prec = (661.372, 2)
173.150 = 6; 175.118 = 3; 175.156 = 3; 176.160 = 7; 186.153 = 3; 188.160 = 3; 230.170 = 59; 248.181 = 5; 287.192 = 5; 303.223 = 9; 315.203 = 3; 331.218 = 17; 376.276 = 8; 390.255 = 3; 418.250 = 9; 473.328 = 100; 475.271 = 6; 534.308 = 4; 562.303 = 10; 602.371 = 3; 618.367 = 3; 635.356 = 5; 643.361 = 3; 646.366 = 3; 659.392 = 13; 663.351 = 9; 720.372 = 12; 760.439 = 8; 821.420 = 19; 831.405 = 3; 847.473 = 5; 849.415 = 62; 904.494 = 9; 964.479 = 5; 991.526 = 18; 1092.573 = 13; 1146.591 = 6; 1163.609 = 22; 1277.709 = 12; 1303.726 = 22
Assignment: [TMT6plex]-TSGSTGEPK[TMT6plex] (secure, 99%)
Calculated mass: 1320.7291 Da
Order taken from the database: none
Peaks accounted for: y(2) at 473.328 | b(7) at 849.415 | cleaved tag at 230.170 | a(7) at 821.420 | y(8) at 991.526 | b(1) at 331.218 | y(4) at 659.392 | b(6) at 720.372 | b(4) at 562.303 | y(7) at 904.494 | a(1) at 303.223 | b(5) at 663.351 | b(2) at 418.250 | y(1) at 376.276 | y(5) at 760.439 | b(3) at 475.271 | y(6) at 847.473 | a(5) at 635.356 | a(4) at 534.308 | b(7)-H2O at 831.405 | a(2) at 390.255 | y(3) at 602.371

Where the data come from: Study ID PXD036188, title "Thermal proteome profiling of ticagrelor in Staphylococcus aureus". The sample was taken from Staphylococcus aureus. Sample details: tmt mix: ticagrelor doses and temperatures (2D thermal proteome profiling). Proteolysis was carried out with trypsin. Note that the instrument was Q Exactive.